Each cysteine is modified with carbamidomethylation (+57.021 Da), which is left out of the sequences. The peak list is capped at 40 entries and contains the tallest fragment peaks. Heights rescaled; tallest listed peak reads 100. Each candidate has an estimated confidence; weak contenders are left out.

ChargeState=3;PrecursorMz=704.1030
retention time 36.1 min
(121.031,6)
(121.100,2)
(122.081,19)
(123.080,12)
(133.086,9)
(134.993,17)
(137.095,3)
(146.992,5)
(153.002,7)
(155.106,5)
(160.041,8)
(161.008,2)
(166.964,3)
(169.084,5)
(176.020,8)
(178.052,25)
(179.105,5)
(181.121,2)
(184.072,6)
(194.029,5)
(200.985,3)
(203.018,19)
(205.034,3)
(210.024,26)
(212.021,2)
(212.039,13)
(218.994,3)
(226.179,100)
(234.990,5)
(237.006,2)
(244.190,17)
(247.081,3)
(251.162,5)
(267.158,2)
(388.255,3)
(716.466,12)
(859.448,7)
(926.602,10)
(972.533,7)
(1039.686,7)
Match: KYILVVPLIVINELDGLAK
Conf.: strong
Calculated mass: 2109.2813 Da
Precursor error: +2.8 ppm
Bonds covered: 6 of 18
Neutral mass: 2109.287 Da
Peaks accounted for:
716.47 b6
926.60 b8
972.53 y9
1039.69 b9
859.45 y8
388.26 y4

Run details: The sample comes from Mus musculus. Experimental condition: material: testis lysate; treatment: immunoprecipitation with anti-SMG6. Proteolysis was carried out with trypsin. Which instrument and fragmentation? LTQ Orbitrap Elite and HCD.